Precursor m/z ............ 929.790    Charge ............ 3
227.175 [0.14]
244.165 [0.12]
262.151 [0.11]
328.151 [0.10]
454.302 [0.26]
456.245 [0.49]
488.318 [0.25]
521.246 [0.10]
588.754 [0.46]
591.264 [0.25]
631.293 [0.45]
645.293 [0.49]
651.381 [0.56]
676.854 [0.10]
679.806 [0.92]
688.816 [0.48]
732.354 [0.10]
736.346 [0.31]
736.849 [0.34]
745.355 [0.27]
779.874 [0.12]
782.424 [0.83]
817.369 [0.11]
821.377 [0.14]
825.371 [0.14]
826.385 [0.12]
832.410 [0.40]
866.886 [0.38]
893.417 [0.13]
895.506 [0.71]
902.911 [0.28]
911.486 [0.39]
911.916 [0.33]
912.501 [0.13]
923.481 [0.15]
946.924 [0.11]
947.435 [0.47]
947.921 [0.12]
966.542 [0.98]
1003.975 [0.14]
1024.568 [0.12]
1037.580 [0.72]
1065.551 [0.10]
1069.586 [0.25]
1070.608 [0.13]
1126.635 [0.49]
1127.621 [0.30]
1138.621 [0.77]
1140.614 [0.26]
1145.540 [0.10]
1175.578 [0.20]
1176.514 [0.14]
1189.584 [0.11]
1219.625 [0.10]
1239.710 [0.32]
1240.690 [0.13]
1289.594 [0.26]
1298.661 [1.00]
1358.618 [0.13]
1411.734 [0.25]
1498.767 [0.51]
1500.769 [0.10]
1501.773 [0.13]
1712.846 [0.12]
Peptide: TLDDSQHHQNLSLC(+57.02)TAALMYILSR - high, 99%
Elemental formula: C118H191N35O39S2
Monoisotopic mass: 2786.3480 Da
Share of listed intensity explained: 60%
Cleavages seen: 12 of 23
Protein match: Wings apart-like protein homolog (WAPL, Q7Z5K2)
Residues: 706-729
Protein's organism: Homo sapiens
Precursor neutral mass: 2786.348 Da
Order not shown by the fragments: T1-N10, S23-R24
What each peak is: 227.175 is internal IL | 262.151 is y2 | 488.318 is y4 | 588.754 is b10^2 | 645.293 is b11^2 | 651.381 is y5 | 679.806 is b12-H2O^2 | 688.816 is b12^2 | 736.346 is b13-H2O^2 | 736.849 is b13-NH3^2 | 745.355 is b13^2 | 782.424 is y6 | 825.371 is b14^2 | 866.886 is b15-H2O^2 | 895.506 is y7 | 902.911 is b16-NH3^2 | 946.924 is b17^2 | 966.542 is y8 | 1037.580 is y9 | 1138.621 is y10 | 1176.514 is b10 | 1289.594 is b11 | 1298.661 is y11 | 1358.618 is b12-H2O | 1411.734 is y12 | 1498.767 is y13

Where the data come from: Sample: Homo sapiens. Recorded for this sample: strain: LoVo. Protein digestion was performed with trypsin. The data were collected using HCD fragmentation.